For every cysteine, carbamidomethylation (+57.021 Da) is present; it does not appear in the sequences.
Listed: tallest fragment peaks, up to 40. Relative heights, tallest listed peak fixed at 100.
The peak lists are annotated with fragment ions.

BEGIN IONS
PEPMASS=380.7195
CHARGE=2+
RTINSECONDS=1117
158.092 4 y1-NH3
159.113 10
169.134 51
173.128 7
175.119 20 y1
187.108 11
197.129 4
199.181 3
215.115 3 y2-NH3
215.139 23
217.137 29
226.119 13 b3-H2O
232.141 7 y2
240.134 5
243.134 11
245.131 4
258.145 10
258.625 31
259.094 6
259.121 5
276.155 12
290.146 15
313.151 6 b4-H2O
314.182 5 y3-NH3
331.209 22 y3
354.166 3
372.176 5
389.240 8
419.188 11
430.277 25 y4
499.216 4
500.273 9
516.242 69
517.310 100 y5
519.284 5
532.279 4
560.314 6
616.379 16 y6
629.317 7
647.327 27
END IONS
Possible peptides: {"GSVSVVGR": "99%"}
Chemical formula: C31H57N11O11
Error: +0.7 ppm
Share of listed intensity explained: 36%
Bonds covered: 6 of 7
Protein's organism: Aquifex aeolicus
Precursor neutral mass: 759.424 Da
Stretches of unproven order: G1-S2

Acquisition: In terms of species, the sample is from Aquifex aeolicus. Sample conditions: strain: VF5; material: cells; medium: SME mineral medium with thiosulfate under H2/CO2; time: late exponential phase; extract: total protein extract (5% SDS), S-Trap digestion. Protein digestion was performed with trypsin. Acquired on Q Exactive with HCD.